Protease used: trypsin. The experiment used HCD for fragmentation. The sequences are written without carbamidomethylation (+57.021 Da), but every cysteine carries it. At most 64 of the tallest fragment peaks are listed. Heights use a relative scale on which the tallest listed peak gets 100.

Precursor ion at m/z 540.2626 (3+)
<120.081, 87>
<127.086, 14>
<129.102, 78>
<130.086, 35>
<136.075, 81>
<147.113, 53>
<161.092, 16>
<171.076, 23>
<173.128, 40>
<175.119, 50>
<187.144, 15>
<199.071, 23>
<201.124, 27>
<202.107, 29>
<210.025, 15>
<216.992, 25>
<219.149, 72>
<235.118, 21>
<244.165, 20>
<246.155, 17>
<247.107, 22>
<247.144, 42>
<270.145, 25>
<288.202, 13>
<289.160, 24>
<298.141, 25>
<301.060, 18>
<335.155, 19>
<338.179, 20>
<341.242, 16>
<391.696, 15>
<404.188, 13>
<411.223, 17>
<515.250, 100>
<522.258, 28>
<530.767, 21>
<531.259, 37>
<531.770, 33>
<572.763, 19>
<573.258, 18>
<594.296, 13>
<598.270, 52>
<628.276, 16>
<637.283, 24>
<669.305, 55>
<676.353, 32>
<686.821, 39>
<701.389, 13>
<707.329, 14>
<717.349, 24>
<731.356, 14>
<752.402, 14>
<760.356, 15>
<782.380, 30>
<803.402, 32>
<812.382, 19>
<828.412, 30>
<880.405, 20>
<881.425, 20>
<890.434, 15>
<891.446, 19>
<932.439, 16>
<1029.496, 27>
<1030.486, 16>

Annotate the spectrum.
175.119,y1+
246.155,y2+
803.402,y7+
932.439,y8+
1029.496,y9+
515.250,y9++
572.763,y10++
637.283,y11++
686.821,y12++
760.356,y13++
247.144,b2+
628.276,y11-H2O++
219.149,a2+
120.081,immonium F

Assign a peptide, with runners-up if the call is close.
1. VFVEDPEGNKEEAR (confidence 0.99)

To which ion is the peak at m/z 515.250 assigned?
The signal at m/z 515.250 is annotated y9++: the last 9 residues (PEGNKEEAR), charge 2+.

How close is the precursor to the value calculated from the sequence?
By calculation the m/z is 540.2618, which means an error of +1.5 ppm.

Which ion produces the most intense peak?
m/z 515.250 corresponds to y9++, i.e. the last 9 residues (PEGNKEEAR), charge 2+.

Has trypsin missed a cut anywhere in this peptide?
The missed-cleavage count is 1, with no cut after K10.